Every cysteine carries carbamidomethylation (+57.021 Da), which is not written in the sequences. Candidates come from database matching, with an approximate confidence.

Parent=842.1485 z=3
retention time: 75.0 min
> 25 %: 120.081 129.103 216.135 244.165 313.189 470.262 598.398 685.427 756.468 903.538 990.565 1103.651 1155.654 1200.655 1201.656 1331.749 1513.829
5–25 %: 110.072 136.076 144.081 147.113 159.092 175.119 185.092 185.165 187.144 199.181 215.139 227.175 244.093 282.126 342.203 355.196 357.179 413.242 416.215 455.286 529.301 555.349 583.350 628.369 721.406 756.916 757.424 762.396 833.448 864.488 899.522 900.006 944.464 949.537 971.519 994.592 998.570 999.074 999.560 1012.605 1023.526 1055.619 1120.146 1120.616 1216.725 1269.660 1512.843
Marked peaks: 120.081 imm. F | 129.103 y1-H2O | 147.113 y1 | 216.135 b2 | 244.165 y2 | 313.189 internal-PSK | 342.203 internal-EIV | 355.196 y3-H2O | 413.242 internal-AEIV | 416.215 b4 | 529.301 b5 | 628.369 b6 | 756.916 y13^2 | 757.424 y13^2 13C | 762.396 y6 | 899.522 b9 | 994.592 b10-H2O | 998.570 y18^2 | 999.074 y18^2 13C | 1012.605 b10 | 1200.655 y10 | 1201.656 y10 13C | 1512.843 y13
Best match: SKAEIVVATLPSKPIEVFIEEPK, probable, 90%
Monoisotopic mass: 2523.4200 Da | Explained intensity: 38% | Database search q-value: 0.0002 | Source protein: Basement membrane-specific heparan sulfate proteoglycan core protein isoform X1 (hspg2, A0A8M9PWV8) | Position in protein: 1897-1919 | Observed mass: 2523.424 Da | Residues whose order the peaks leave open: S1-K2, A3-E4, V7-T9, P11-K13, P14-V17, F18-E21

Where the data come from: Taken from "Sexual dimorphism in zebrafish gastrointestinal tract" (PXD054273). Origin (species): Danio rerio. Experimental condition: material: gastrointestinal tract. Protein cleavage by trypsin. Spectra from Q Exactive HF, fragmentation method HCD.